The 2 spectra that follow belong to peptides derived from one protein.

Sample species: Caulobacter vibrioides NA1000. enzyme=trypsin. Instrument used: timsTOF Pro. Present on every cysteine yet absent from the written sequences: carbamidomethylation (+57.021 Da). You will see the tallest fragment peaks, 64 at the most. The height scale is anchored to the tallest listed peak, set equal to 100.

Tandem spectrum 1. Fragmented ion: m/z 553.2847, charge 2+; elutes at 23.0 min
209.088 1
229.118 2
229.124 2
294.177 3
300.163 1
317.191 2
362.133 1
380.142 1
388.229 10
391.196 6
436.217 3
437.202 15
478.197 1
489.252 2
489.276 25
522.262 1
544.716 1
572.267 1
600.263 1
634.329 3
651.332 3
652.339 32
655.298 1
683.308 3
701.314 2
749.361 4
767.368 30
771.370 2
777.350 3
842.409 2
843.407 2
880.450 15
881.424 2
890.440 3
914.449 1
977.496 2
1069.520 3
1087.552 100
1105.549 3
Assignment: QPIDYTAAAR
Chance of being right: 0.99
Lower-ranked matches: none
Assignments:
- 209.09: b2-NH3+
- 229.12: int ID
- 300.16: y3-NH3+
- 317.19: y3+
- 362.13: int DYT-H2O
- 380.14: int DYT
- 388.23: y4+
- 436.22: b4-H2O+
- 437.20: b4-NH3+
- 489.25: y9++
- 489.28: y5+
- 600.26: b5-NH3+
- 634.33: y6-H2O+
- 652.34: y6+
- 701.31: b6-NH3+
- 749.36: y7-H2O+
- 767.37: y7+
- 771.37: b7-H2O+
- 842.41: b8-H2O+
- 880.45: y8+
- 977.50: y9+

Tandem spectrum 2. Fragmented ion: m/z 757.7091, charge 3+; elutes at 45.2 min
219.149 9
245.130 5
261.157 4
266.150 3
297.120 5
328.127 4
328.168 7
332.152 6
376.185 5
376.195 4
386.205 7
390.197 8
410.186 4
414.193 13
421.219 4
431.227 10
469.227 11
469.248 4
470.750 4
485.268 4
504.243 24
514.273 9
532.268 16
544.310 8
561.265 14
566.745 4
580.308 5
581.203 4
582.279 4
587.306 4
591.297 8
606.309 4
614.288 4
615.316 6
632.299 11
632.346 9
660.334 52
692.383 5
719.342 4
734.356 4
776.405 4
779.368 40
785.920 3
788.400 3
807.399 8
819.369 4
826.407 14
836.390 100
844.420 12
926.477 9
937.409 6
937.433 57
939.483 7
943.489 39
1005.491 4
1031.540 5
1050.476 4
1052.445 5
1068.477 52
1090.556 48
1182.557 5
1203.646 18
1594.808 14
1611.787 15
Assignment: FVEQGVPSVFLMTGFQNGGEK
Chance of being right: 0.99
Lower-ranked matches: none
Assignments:
- 219.15: a2+
- 245.13: int LM
- 376.19: b3+
- 390.20: y4+
- 410.19: y8-NH3++
- 431.23: int PSVF
- 469.23: y9++
- 504.24: b4+
- 544.31: int PSVFL
- 561.27: b5+
- 582.28: y11-H2O++
- 614.29: y6-H2O+
- 632.30: y6+
- 660.33: b6+
- 779.37: y7+
- 819.37: y8-NH3+
- 826.41: b8-H2O+
- 836.39: y8+
- 844.42: b8+
- 937.43: y9+
- 943.49: b9+
- 1050.48: y10-H2O+
- 1068.48: y10+
- 1090.56: b10+
- 1203.65: b11+
- 1611.79: y15+

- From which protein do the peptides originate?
  Aminopeptidase (CCNA_02933, A0A0H3CBT6).

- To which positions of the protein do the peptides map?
  FVEQGVPSVFLMTGFQNGGEK (482-502), QPIDYTAAAR (521-530).

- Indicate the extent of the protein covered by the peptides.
  5% of the protein: 31 of 571 residues.